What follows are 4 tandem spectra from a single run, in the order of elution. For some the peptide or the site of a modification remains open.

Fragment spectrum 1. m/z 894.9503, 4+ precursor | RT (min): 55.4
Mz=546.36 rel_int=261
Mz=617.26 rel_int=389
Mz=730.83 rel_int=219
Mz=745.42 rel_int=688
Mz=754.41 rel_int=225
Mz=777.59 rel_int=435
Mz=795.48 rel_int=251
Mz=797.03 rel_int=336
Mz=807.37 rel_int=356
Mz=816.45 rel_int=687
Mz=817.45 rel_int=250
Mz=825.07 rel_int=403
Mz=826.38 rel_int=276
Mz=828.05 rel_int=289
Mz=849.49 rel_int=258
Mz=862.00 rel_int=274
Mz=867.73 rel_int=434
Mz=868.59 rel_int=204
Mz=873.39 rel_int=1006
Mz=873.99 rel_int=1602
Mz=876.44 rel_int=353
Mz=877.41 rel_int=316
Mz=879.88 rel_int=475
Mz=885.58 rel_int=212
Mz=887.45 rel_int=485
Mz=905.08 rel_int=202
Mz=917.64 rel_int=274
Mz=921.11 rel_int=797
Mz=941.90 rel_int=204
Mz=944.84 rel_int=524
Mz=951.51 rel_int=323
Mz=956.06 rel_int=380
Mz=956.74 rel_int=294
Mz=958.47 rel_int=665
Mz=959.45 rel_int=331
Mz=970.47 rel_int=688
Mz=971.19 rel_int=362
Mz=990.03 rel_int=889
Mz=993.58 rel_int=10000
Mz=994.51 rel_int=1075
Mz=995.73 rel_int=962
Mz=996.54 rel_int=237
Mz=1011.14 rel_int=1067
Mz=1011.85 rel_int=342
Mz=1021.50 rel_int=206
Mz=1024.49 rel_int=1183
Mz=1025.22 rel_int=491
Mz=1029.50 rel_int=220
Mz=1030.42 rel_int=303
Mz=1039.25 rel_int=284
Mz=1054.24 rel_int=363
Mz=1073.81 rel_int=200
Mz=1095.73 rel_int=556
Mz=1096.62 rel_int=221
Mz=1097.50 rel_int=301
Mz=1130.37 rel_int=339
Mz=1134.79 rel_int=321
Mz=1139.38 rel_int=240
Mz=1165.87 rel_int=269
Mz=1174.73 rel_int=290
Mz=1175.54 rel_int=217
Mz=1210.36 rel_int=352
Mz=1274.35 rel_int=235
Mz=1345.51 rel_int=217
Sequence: AASGAGSQQLQQQVTHLQNELSAAQAAAAQAEELR isolated at M+1
Conf.: 0.95
Bond coverage: 7 of 34
From protein: Uncharacterized protein (CHLRE_06g255100v5, A0A2K3DMB8)
Peak identities:
Mz=546.36 rel_int=261 label=y4
Mz=617.26 rel_int=389 label=y5
Mz=730.83 rel_int=219 label=unknown
Mz=745.42 rel_int=688 label=y6
Mz=754.41 rel_int=225 label=unknown
Mz=777.59 rel_int=435 label=unknown
Mz=795.48 rel_int=251 label=unknown
Mz=797.03 rel_int=336 label=unknown
Mz=807.37 rel_int=356 label=unknown
Mz=816.45 rel_int=687 label=y7
Mz=817.45 rel_int=250 label=y7 isotope
Mz=825.07 rel_int=403 label=unknown
Mz=826.38 rel_int=276 label=unknown
Mz=828.05 rel_int=289 label=unknown
Mz=849.49 rel_int=258 label=unknown
Mz=862.00 rel_int=274 label=unknown
Mz=867.73 rel_int=434 label=unknown
Mz=868.59 rel_int=204 label=unknown
Mz=873.39 rel_int=1006 label=unknown
Mz=873.99 rel_int=1602 label=unknown
Mz=876.44 rel_int=353 label=unknown
Mz=877.41 rel_int=316 label=unknown
Mz=879.88 rel_int=475 label=unknown
Mz=885.58 rel_int=212 label=unknown
Mz=887.45 rel_int=485 label=y8
Mz=905.08 rel_int=202 label=unknown
Mz=917.64 rel_int=274 label=unknown
Mz=921.11 rel_int=797 label=unknown
Mz=941.90 rel_int=204 label=unknown
Mz=944.84 rel_int=524 label=unknown
Mz=951.51 rel_int=323 label=unknown
Mz=956.06 rel_int=380 label=unknown
Mz=956.74 rel_int=294 label=unknown
Mz=958.47 rel_int=665 label=y9
Mz=959.45 rel_int=331 label=y9 isotope
Mz=970.47 rel_int=688 label=unknown
Mz=971.19 rel_int=362 label=unknown
Mz=990.03 rel_int=889 label=unknown
Mz=993.58 rel_int=10000 label=unknown
Mz=994.51 rel_int=1075 label=unknown
Mz=995.73 rel_int=962 label=unknown
Mz=996.54 rel_int=237 label=unknown
Mz=1011.14 rel_int=1067 label=unknown
Mz=1011.85 rel_int=342 label=unknown
Mz=1021.50 rel_int=206 label=unknown
Mz=1024.49 rel_int=1183 label=unknown
Mz=1025.22 rel_int=491 label=unknown
Mz=1029.50 rel_int=220 label=y10
Mz=1030.42 rel_int=303 label=unknown
Mz=1039.25 rel_int=284 label=unknown
Mz=1054.24 rel_int=363 label=unknown
Mz=1073.81 rel_int=200 label=unknown
Mz=1095.73 rel_int=556 label=unknown
Mz=1096.62 rel_int=221 label=unknown
Mz=1097.50 rel_int=301 label=unknown
Mz=1130.37 rel_int=339 label=unknown
Mz=1134.79 rel_int=321 label=unknown
Mz=1139.38 rel_int=240 label=unknown
Mz=1165.87 rel_int=269 label=unknown
Mz=1174.73 rel_int=290 label=unknown
Mz=1175.54 rel_int=217 label=unknown
Mz=1210.36 rel_int=352 label=unknown
Mz=1274.35 rel_int=235 label=unknown
Mz=1345.51 rel_int=217 label=unknown

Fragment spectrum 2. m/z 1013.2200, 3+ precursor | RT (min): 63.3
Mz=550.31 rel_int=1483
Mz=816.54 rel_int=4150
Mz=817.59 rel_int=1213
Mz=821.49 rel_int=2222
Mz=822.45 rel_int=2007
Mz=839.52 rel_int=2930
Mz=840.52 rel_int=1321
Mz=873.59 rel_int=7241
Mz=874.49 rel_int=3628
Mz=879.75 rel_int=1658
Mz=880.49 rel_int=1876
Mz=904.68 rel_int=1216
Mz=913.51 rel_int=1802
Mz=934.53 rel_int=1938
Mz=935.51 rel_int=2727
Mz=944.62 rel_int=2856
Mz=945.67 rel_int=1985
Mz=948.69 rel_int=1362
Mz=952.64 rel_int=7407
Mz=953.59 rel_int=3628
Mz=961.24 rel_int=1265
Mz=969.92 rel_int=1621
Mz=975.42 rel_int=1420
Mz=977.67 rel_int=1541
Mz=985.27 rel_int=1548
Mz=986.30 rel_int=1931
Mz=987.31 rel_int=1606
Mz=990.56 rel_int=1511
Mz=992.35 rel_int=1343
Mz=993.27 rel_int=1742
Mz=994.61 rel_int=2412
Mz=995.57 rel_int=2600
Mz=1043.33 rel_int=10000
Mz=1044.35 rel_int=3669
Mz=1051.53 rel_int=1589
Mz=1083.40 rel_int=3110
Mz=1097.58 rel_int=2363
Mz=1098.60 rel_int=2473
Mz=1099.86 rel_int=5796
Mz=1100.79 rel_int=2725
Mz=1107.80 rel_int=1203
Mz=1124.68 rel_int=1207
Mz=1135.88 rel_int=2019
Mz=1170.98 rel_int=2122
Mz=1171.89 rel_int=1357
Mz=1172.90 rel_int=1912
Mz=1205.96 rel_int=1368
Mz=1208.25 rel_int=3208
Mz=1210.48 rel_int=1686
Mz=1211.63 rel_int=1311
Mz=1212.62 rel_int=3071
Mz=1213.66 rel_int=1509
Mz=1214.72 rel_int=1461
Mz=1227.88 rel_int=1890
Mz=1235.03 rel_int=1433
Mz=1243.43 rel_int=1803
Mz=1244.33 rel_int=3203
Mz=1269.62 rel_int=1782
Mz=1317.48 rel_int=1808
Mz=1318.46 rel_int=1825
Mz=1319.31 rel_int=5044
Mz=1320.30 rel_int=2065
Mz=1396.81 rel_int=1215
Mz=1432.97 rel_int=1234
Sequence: DVANAILAALPANDLISETSLAGPGFINIR isolated at M+1
Conf.: 0.90
Bond coverage: 10 of 29
From protein: arginine--tRNA ligase (CHLRE_03g143887v5, A0A2K3DV46)
Peak identities:
Mz=550.31 rel_int=1483 label=unknown
Mz=816.54 rel_int=4150 label=y7
Mz=817.59 rel_int=1213 label=y7 isotope
Mz=821.49 rel_int=2222 label=b9-H2O
Mz=822.45 rel_int=2007 label=unknown
Mz=839.52 rel_int=2930 label=b9
Mz=840.52 rel_int=1321 label=b9 isotope
Mz=873.59 rel_int=7241 label=y8
Mz=874.49 rel_int=3628 label=y8 isotope
Mz=879.75 rel_int=1658 label=unknown
Mz=880.49 rel_int=1876 label=unknown
Mz=904.68 rel_int=1216 label=unknown
Mz=913.51 rel_int=1802 label=unknown
Mz=934.53 rel_int=1938 label=unknown
Mz=935.51 rel_int=2727 label=unknown
Mz=944.62 rel_int=2856 label=y9
Mz=945.67 rel_int=1985 label=y9 isotope
Mz=948.69 rel_int=1362 label=unknown
Mz=952.64 rel_int=7407 label=b10
Mz=953.59 rel_int=3628 label=b10 isotope
Mz=961.24 rel_int=1265 label=unknown
Mz=969.92 rel_int=1621 label=unknown
Mz=975.42 rel_int=1420 label=unknown
Mz=977.67 rel_int=1541 label=unknown
Mz=985.27 rel_int=1548 label=unknown
Mz=986.30 rel_int=1931 label=unknown
Mz=987.31 rel_int=1606 label=unknown
Mz=990.56 rel_int=1511 label=b20++
Mz=992.35 rel_int=1343 label=unknown
Mz=993.27 rel_int=1742 label=unknown
Mz=994.61 rel_int=2412 label=y19++
Mz=995.57 rel_int=2600 label=unknown
Mz=1043.33 rel_int=10000 label=y20++
Mz=1044.35 rel_int=3669 label=unknown
Mz=1051.53 rel_int=1589 label=unknown
Mz=1083.40 rel_int=3110 label=unknown
Mz=1097.58 rel_int=2363 label=unknown
Mz=1098.60 rel_int=2473 label=unknown
Mz=1099.86 rel_int=5796 label=y21++
Mz=1100.79 rel_int=2725 label=unknown
Mz=1107.80 rel_int=1203 label=unknown
Mz=1124.68 rel_int=1207 label=unknown
Mz=1135.88 rel_int=2019 label=unknown
Mz=1170.98 rel_int=2122 label=y23++
Mz=1171.89 rel_int=1357 label=unknown
Mz=1172.90 rel_int=1912 label=unknown
Mz=1205.96 rel_int=1368 label=unknown
Mz=1208.25 rel_int=3208 label=unknown
Mz=1210.48 rel_int=1686 label=unknown
Mz=1211.63 rel_int=1311 label=unknown
Mz=1212.62 rel_int=3071 label=unknown
Mz=1213.66 rel_int=1509 label=unknown
Mz=1214.72 rel_int=1461 label=unknown
Mz=1227.88 rel_int=1890 label=unknown
Mz=1235.03 rel_int=1433 label=unknown
Mz=1243.43 rel_int=1803 label=unknown
Mz=1244.33 rel_int=3203 label=unknown
Mz=1269.62 rel_int=1782 label=unknown
Mz=1317.48 rel_int=1808 label=unknown
Mz=1318.46 rel_int=1825 label=b27++
Mz=1319.31 rel_int=5044 label=y26++
Mz=1320.30 rel_int=2065 label=unknown
Mz=1396.81 rel_int=1215 label=unknown
Mz=1432.97 rel_int=1234 label=unknown

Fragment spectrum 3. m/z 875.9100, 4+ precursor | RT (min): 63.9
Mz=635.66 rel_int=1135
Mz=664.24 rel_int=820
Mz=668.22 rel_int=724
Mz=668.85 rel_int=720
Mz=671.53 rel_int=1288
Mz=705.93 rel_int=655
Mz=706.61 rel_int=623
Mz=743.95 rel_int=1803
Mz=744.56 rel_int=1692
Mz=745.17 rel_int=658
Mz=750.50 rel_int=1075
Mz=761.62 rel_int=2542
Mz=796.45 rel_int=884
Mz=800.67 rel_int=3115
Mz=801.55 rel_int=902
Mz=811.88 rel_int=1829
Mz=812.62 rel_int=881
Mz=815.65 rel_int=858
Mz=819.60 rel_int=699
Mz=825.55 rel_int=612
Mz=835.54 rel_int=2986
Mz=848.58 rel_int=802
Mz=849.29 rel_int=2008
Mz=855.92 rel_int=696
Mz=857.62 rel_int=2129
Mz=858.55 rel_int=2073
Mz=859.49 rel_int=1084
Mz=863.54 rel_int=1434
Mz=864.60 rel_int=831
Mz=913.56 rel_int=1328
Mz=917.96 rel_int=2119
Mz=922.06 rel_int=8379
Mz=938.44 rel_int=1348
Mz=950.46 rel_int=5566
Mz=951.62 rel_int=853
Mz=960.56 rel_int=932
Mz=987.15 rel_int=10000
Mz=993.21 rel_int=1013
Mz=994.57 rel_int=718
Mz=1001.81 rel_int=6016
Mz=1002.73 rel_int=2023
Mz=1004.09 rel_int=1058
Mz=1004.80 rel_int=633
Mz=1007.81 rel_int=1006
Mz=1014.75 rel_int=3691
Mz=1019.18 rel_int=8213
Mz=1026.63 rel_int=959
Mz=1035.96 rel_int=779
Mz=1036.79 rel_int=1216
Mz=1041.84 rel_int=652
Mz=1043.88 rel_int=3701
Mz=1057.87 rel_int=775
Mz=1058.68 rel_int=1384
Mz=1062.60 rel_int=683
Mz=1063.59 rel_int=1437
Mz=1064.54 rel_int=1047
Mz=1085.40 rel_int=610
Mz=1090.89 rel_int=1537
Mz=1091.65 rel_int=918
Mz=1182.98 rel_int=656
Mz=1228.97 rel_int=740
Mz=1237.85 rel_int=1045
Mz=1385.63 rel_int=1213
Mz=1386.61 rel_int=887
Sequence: MVFLMQYLDDELC[Carbamidomethyl]NQIC[Carbamidomethyl]GLLINIHM[Oxidation]EDR isolated at M+1
Conf.: 0.45
Runners-up: MVFLMQYLDDELC[Carbamidomethyl]N[Deamidated]QIC[Carbamidomethyl]GLLINIHM[Oxidation]EDR (0.25); MVFLMQYLDDELC[Carbamidomethyl]NQIC[Carbamidomethyl]GLLIN[Deamidated]IHM[Oxidation]EDR (0.10); MVFLMQYLDDELC[Carbamidomethyl]NQ[Deamidated]IC[Carbamidomethyl]GLLINIHM[Oxidation]EDR (0.05); anything else (0.15)
From protein: ATP-dependent Clp protease proteolytic subunit (clpP, P42380)
Peak identities, taking the likeliest candidate:
Mz=635.66 rel_int=1135 label=unknown
Mz=664.24 rel_int=820 label=unknown
Mz=668.22 rel_int=724 label=y16+++
Mz=668.85 rel_int=720 label=unknown
Mz=671.53 rel_int=1288 label=unknown
Mz=705.93 rel_int=655 label=y17+++
Mz=706.61 rel_int=623 label=unknown
Mz=743.95 rel_int=1803 label=y12++
Mz=744.56 rel_int=1692 label=unknown
Mz=745.17 rel_int=658 label=unknown
Mz=750.50 rel_int=1075 label=b6
Mz=761.62 rel_int=2542 label=unknown
Mz=796.45 rel_int=884 label=unknown
Mz=800.67 rel_int=3115 label=y13++
Mz=801.55 rel_int=902 label=unknown
Mz=811.88 rel_int=1829 label=unknown
Mz=812.62 rel_int=881 label=unknown
Mz=815.65 rel_int=858 label=unknown
Mz=819.60 rel_int=699 label=unknown
Mz=825.55 rel_int=612 label=y20+++
Mz=835.54 rel_int=2986 label=unknown
Mz=848.58 rel_int=802 label=unknown
Mz=849.29 rel_int=2008 label=unknown
Mz=855.92 rel_int=696 label=unknown
Mz=857.62 rel_int=2129 label=unknown
Mz=858.55 rel_int=2073 label=unknown
Mz=859.49 rel_int=1084 label=unknown
Mz=863.54 rel_int=1434 label=unknown
Mz=864.60 rel_int=831 label=unknown
Mz=913.56 rel_int=1328 label=b7
Mz=917.96 rel_int=2119 label=unknown
Mz=922.06 rel_int=8379 label=unknown
Mz=938.44 rel_int=1348 label=unknown
Mz=950.46 rel_int=5566 label=unknown
Mz=951.62 rel_int=853 label=unknown
Mz=960.56 rel_int=932 label=unknown
Mz=987.15 rel_int=10000 label=unknown
Mz=993.21 rel_int=1013 label=unknown
Mz=994.57 rel_int=718 label=unknown
Mz=1001.81 rel_int=6016 label=y16++
Mz=1002.73 rel_int=2023 label=unknown
Mz=1004.09 rel_int=1058 label=y24+++
Mz=1004.80 rel_int=633 label=unknown
Mz=1007.81 rel_int=1006 label=b16++
Mz=1014.75 rel_int=3691 label=unknown
Mz=1019.18 rel_int=8213 label=unknown
Mz=1026.63 rel_int=959 label=b8
Mz=1035.96 rel_int=779 label=unknown
Mz=1036.79 rel_int=1216 label=unknown
Mz=1041.84 rel_int=652 label=unknown
Mz=1043.88 rel_int=3701 label=unknown
Mz=1057.87 rel_int=775 label=y17++
Mz=1058.68 rel_int=1384 label=unknown
Mz=1062.60 rel_int=683 label=unknown
Mz=1063.59 rel_int=1437 label=unknown
Mz=1064.54 rel_int=1047 label=unknown
Mz=1085.40 rel_int=610 label=unknown
Mz=1090.89 rel_int=1537 label=unknown
Mz=1091.65 rel_int=918 label=unknown
Mz=1182.98 rel_int=656 label=unknown
Mz=1228.97 rel_int=740 label=unknown
Mz=1237.85 rel_int=1045 label=y20++
Mz=1385.63 rel_int=1213 label=b11
Mz=1386.61 rel_int=887 label=b11 isotope

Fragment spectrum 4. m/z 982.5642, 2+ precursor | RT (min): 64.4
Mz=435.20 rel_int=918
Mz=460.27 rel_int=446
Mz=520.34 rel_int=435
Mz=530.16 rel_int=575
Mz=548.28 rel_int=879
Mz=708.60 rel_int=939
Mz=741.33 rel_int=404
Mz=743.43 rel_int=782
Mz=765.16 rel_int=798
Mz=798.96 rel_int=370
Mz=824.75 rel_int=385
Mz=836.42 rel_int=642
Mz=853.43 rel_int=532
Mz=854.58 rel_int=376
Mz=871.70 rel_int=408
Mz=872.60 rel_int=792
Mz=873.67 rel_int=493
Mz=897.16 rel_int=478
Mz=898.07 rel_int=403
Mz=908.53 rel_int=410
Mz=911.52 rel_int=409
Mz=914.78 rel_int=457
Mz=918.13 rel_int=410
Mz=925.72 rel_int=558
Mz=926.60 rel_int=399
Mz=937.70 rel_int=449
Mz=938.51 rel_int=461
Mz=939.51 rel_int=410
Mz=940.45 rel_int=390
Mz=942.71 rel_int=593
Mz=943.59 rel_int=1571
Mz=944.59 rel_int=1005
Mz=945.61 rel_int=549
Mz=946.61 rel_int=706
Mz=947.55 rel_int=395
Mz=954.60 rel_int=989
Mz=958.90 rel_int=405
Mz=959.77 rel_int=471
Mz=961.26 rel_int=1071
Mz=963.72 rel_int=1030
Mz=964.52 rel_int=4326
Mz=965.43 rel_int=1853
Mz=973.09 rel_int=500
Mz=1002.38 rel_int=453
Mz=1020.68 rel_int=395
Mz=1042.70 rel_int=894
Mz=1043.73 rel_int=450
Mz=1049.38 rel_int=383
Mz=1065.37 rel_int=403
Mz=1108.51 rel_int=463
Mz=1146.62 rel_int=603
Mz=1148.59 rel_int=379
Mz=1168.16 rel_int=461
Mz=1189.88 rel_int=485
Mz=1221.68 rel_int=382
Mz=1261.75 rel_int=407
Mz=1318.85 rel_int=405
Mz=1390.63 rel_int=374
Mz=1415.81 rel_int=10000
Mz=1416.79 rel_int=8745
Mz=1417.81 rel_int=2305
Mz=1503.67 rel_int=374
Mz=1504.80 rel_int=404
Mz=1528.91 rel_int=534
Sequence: ISSFLPEFVAEGILTVLK isolated at M+1
Conf.: 0.99
Bond coverage: 9 of 17
From protein: Fe2OG dioxygenase domain-containing protein (CHLRE_03g186100v5, A0A2K3DY20)
Peak identities:
Mz=435.20 rel_int=918 label=b4
Mz=460.27 rel_int=446 label=y4
Mz=520.34 rel_int=435 label=a5
Mz=530.16 rel_int=575 label=unknown
Mz=548.28 rel_int=879 label=b5
Mz=708.60 rel_int=939 label=y13++
Mz=741.33 rel_int=404 label=unknown
Mz=743.43 rel_int=782 label=y7
Mz=765.16 rel_int=798 label=unknown
Mz=798.96 rel_int=370 label=unknown
Mz=824.75 rel_int=385 label=unknown
Mz=836.42 rel_int=642 label=unknown
Mz=853.43 rel_int=532 label=unknown
Mz=854.58 rel_int=376 label=unknown
Mz=871.70 rel_int=408 label=unknown
Mz=872.60 rel_int=792 label=y8
Mz=873.67 rel_int=493 label=y8 isotope
Mz=897.16 rel_int=478 label=unknown
Mz=898.07 rel_int=403 label=unknown
Mz=908.53 rel_int=410 label=unknown
Mz=911.52 rel_int=409 label=unknown
Mz=914.78 rel_int=457 label=unknown
Mz=918.13 rel_int=410 label=unknown
Mz=925.72 rel_int=558 label=unknown
Mz=926.60 rel_int=399 label=unknown
Mz=937.70 rel_int=449 label=unknown
Mz=938.51 rel_int=461 label=unknown
Mz=939.51 rel_int=410 label=unknown
Mz=940.45 rel_int=390 label=unknown
Mz=942.71 rel_int=593 label=unknown
Mz=943.59 rel_int=1571 label=y9
Mz=944.59 rel_int=1005 label=y9 isotope
Mz=945.61 rel_int=549 label=unknown
Mz=946.61 rel_int=706 label=unknown
Mz=947.55 rel_int=395 label=unknown
Mz=954.60 rel_int=989 label=unknown
Mz=958.90 rel_int=405 label=unknown
Mz=959.77 rel_int=471 label=unknown
Mz=961.26 rel_int=1071 label=unknown
Mz=963.72 rel_int=1030 label=unknown
Mz=964.52 rel_int=4326 label=unknown
Mz=965.43 rel_int=1853 label=unknown
Mz=973.09 rel_int=500 label=precursor-H2O++
Mz=1002.38 rel_int=453 label=unknown
Mz=1020.68 rel_int=395 label=b9
Mz=1042.70 rel_int=894 label=y10
Mz=1043.73 rel_int=450 label=y10 isotope
Mz=1049.38 rel_int=383 label=unknown
Mz=1065.37 rel_int=403 label=unknown
Mz=1108.51 rel_int=463 label=unknown
Mz=1146.62 rel_int=603 label=unknown
Mz=1148.59 rel_int=379 label=unknown
Mz=1168.16 rel_int=461 label=unknown
Mz=1189.88 rel_int=485 label=unknown
Mz=1221.68 rel_int=382 label=unknown
Mz=1261.75 rel_int=407 label=unknown
Mz=1318.85 rel_int=405 label=y12
Mz=1390.63 rel_int=374 label=b13
Mz=1415.81 rel_int=10000 label=y13
Mz=1416.79 rel_int=8745 label=y13 isotope
Mz=1417.81 rel_int=2305 label=unknown
Mz=1503.67 rel_int=374 label=b14
Mz=1504.80 rel_int=404 label=b14 isotope
Mz=1528.91 rel_int=534 label=y14

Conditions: Derived from Chlamydomonas reinhardtii. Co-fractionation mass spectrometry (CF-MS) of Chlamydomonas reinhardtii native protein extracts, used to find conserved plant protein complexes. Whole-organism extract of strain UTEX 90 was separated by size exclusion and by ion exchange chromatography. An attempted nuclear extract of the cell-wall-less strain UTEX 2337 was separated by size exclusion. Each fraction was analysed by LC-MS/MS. The sample was digested using trypsin. Which fragmentation method? CID. Low-resolution MS/MS; allow 0.5 m/z on fragment masses.